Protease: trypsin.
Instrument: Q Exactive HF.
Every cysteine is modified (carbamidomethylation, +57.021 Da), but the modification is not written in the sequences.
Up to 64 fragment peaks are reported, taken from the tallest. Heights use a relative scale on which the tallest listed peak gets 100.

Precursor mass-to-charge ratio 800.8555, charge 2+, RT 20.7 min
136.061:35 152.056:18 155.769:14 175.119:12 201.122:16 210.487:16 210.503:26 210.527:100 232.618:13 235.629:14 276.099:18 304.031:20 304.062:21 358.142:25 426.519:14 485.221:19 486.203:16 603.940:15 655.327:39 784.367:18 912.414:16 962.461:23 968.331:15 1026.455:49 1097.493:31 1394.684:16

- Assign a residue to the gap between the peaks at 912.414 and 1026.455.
  The residue mass of asparagine (N) is 114.043, which matches the gap of 114.041.

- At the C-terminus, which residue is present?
  R = arginine.

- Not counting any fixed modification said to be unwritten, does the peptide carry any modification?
  Yes, this peptide has oxidation on M3 and oxidation on M11.

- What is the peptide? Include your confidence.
  EVM[+15.9949]QANQEGIM[+15.9949]YR
Confidence in the match: 0.99

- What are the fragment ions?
  175.119 is y1; 485.221 is y3; 655.327 is y5; 784.367 is y6; 912.414 is y7; 1026.455 is y8; 1097.493 is y9; 358.142 is b3-H2O; 486.203 is b4-H2O; 201.122 is a2

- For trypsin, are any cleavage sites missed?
  Missed cleavages: none.

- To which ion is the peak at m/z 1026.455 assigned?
  The ion y8 gives the peak at m/z 1026.455; it corresponds to the last 8 residues (NQEGIMYR), charge 1+.

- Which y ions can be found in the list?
  y1, y3, y5, y6, y7, y8 and y9.

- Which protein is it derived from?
  CRAL/TRIO domain-containing protein (TGME49_246330, A0A125YZC7), residues 138 to 150.